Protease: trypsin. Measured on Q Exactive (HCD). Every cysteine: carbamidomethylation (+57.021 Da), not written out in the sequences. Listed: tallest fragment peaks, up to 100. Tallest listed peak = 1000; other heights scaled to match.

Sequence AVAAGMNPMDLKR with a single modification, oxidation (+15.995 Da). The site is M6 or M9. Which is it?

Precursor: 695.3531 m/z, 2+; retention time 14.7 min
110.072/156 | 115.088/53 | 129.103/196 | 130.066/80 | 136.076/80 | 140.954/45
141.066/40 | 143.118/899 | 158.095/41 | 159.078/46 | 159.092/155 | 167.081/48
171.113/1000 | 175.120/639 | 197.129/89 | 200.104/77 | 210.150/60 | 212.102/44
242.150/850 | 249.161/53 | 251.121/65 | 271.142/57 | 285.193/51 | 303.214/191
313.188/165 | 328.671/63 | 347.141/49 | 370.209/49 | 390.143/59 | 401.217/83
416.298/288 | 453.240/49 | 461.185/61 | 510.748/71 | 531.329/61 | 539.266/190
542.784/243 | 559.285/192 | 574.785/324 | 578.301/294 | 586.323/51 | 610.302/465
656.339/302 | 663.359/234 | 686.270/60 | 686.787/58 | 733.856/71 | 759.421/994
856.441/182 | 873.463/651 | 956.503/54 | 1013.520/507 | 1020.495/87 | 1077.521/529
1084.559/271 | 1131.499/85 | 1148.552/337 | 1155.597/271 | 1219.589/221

Take y6+ at 759.421 and y7+ at 873.463: this evidence fits M6 and not M9. The peptide is AVAAGM(+15.99)NPMDLKR, with the modification on M6.

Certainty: 99%
Fragment ions: y1+ (175.120) | y2+ (303.214) | y3+ (416.298) | y4+ (531.329) | y6+ (759.421) | y7+ (873.463) | y8+ (1020.495) | y8++ (510.748) | y9+ (1077.521) | y9++ (539.266) | y10+ (1148.552) | y10++ (574.785) | y11+ (1219.589) | y11++ (610.302) | b2+ (171.113) | b3+ (242.150) | b4+ (313.188) | b5+ (370.209) | y1-NH3+ (158.095) | y7-NH3+ (856.441) | y8-CH4SO+ (956.503) | y9-CH4SO+ (1013.520) | y10-CH4SO+ (1084.559) | y10-CH4SO++ (542.784) | y11-CH4SO+ (1155.597) | y11-CH4SO++ (578.301) | a2+ (143.118) | a4+ (285.193) | prec-CH4SO++ (663.359) | internal-AAG (200.104) | internal-NP (212.102) | internal-AAGM(+15.99) (347.141) | internal-AGM(+15.99)N (390.143)